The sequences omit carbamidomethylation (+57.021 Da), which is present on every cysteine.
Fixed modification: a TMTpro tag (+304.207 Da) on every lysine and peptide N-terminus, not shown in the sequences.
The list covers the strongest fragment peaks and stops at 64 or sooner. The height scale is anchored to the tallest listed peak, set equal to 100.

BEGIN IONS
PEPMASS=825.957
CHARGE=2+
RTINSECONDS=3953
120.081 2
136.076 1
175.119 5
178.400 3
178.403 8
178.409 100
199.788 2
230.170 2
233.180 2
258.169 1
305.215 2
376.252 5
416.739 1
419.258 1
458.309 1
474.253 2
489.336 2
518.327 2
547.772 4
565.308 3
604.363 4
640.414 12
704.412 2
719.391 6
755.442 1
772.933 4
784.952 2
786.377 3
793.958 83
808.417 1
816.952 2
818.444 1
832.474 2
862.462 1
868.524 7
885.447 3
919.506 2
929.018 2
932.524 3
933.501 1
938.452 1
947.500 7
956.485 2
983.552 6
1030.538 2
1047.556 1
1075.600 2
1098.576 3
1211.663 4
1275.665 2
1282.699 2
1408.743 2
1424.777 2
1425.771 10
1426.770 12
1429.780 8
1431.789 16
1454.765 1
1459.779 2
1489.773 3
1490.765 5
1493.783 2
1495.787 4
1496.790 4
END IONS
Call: ALDDLDM[Oxidation]VAIVR, probability 0.90
PTMs: oxidation on M7; Molecular formula: C65[13C]7H124N16[15N]2O23S; Theoretical neutral mass: 1649.8983 Da; Backbone bonds with an ion: 8 of 11; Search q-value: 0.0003; Protein: X-ray repair cross-complementing protein 5 (XRCC5, P13010); Residues: 383-394; Observed mass: 1649.899 Da; Termini: one end was not made by the enzyme; Residues whose order the peaks leave open: M7-V8, A9-V11
Fragment assignments: 175.119 = y1, 305.215 = intact tag, 376.252 = b1, 458.309 = y4, 489.336 = b2, 604.363 = b3, 640.414 = y6-CH4SO, 704.412 = y6, 719.391 = b4, 755.442 = y7-CH4SO, 793.958 = precursor-CH4SO++, 816.952 = precursor-H2O++, 832.474 = b5, 868.524 = y8-CH4SO, 919.506 = a6, 932.524 = y8, 947.500 = b6, 983.552 = y9-CH4SO, 1030.538 = b7-CH4SO, 1047.556 = y9, 1098.576 = y10-CH4SO, 1211.663 = y11-CH4SO, 1275.665 = y11

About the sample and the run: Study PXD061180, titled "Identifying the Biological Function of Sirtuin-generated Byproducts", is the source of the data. Material from Homo sapiens was analysed. Recorded for this sample: strain: HCT116; material: cell lysate; extract: soluble fraction after 48-58 °C heat gradient; multiplexed treatments: water control, O-acetyl-ADP-ribose, ADP-ribose, nicotinamide, NAD, AMP (1 mM each). The proteins underwent trypsin digestion. Fragmentation was carried out by HCD, with Orbitrap Fusion Lumos as the instrument.